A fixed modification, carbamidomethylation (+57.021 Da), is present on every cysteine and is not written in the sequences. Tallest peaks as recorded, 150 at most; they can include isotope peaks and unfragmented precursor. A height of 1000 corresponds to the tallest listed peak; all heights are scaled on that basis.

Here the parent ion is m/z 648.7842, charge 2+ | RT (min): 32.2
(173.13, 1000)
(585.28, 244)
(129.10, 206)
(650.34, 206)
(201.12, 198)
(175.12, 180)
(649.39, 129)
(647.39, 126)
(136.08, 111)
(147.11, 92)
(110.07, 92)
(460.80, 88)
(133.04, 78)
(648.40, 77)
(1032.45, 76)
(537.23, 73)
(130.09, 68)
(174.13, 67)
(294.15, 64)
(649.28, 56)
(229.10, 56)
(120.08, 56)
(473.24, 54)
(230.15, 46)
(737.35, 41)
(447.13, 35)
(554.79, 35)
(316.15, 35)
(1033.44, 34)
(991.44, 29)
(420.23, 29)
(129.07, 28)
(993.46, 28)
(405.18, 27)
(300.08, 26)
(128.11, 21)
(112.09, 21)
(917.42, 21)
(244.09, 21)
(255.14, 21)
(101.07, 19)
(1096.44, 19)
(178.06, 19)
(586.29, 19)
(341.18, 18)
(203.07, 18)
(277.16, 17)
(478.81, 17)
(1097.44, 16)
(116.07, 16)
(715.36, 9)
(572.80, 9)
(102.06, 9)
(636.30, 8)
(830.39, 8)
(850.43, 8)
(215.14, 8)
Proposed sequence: SLDSDEINEM(+15.99)K
Match confidence: 99%
Monoisotopic mass: 1295.5551 Da; Precursor mass error: -1.0 ppm; Backbone bonds with an ion: 5 of 10; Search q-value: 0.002; Order taken from the database: S1-L2, S4-I7, N8-E9
Interpreted peaks: Imm-E 102.06, y1-18 129.10, y1-17 130.09, y1 147.11, a2 173.13, a2 M+1 174.13, b2 201.12, int DS 203.07, y2-64 230.15, int NE 244.09, y2 294.15, b3 316.15, y3-18 405.18, int DSDE 447.13, y4-64 473.24, y4 537.23, y6-64 715.36, y7-64 830.39, y8-64 917.42, y9-64 1032.45, y9-64 M+1 1033.44, y9 1096.44, y9 M+1 1097.44

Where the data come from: Sample organism: Arabidopsis thaliana. Experimental condition: strain: Col-0; material: roots; treatment: naphthyl acetic acid; dose: 5 µM; time: 3 days after treatment (17 days growth); medium: 0.3x Murashige and Skoog, 1% sucrose, liquid; extract: anti-GFP co-immunoprecipitation of crosslinked microsomes. Proteolysis was carried out with trypsin. Instrument: Q Exactive.